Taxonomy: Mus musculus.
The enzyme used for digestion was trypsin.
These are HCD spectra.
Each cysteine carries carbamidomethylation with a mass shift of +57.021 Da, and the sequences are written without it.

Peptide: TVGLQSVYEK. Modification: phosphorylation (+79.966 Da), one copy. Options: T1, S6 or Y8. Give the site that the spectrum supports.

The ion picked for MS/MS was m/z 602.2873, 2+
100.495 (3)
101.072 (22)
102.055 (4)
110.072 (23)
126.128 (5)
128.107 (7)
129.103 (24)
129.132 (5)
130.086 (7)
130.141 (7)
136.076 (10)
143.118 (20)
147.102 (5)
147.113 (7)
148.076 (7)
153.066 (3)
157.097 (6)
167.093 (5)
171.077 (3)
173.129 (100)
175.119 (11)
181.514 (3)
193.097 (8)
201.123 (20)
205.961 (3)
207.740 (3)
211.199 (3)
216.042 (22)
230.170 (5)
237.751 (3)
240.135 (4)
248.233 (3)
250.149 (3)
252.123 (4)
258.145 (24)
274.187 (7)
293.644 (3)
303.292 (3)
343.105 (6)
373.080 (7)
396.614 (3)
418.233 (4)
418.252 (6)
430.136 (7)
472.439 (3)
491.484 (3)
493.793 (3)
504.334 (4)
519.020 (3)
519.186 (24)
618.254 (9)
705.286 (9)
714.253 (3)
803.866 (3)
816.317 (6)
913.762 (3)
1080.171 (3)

What is seen for y3 at 519.186 and y4 at 618.254 fits Y8 and does not fit S6. The observation of b2 at 201.123, y3 at 519.186 and y5 at 705.286 is consistent with Y8 and inconsistent with T1. Answer: Y8 (TVGLQSVY[+79.9663]EK).

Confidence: 99%
Peak assignments:
101.072 → imm. Q
102.055 → imm. E
129.103 → y1-H2O
130.086 → y1-NH3
136.076 → imm. Y
147.113 → y1
157.097 → int. VG
173.129 → a2
201.123 → b2
216.042 → imm. Y(ph)
240.135 → b3-H2O
258.145 → b3
343.105 → int. VY[+79.9663]
373.080 → int. Y[+79.9663]E
430.136 → int. SVY[+79.9663]
519.186 → y3
618.254 → y4
705.286 → y5
816.317 → y6-NH3